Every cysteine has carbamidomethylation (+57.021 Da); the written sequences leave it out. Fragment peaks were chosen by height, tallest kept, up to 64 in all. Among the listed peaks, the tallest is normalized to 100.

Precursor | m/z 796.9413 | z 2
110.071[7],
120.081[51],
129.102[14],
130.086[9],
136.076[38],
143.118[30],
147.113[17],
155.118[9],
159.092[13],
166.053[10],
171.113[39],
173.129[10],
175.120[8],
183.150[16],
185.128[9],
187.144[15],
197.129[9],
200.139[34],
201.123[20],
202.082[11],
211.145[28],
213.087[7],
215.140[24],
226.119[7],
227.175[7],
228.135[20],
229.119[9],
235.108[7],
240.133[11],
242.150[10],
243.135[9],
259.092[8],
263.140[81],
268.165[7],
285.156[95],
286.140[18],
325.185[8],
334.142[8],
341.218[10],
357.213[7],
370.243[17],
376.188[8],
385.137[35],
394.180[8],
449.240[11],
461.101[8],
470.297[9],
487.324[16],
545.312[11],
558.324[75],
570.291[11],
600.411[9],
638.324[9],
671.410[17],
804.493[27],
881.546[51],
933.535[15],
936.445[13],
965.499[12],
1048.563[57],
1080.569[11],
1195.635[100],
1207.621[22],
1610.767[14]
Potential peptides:
  GLNIFDEGFLNLLK (0.99)
Modified residues: none
Molecular formula: C75H117N17O21
Calculated mass: 1591.8610 Da
Precursor error: +4.4 ppm
Matched intensity: 40%
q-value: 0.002
Fragment ions: 120.081 is imm. F; 129.102 is y1-H2O; 130.086 is y1-NH3; 143.118 is a2; 147.113 is y1; 171.113 is b2; 285.156 is b3; 334.142 is int EGF; 341.218 is int LNI; 376.188 is int IFD; 470.297 is y4-NH3; 487.324 is y4; 545.312 is b5; 600.411 is y5; 804.493 is y7; 933.535 is y8; 1048.563 is y9; 1195.635 is y10

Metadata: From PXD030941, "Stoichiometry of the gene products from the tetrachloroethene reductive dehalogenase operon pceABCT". For digestion, trypsin was used. Instrument: Orbitrap Exploris 480.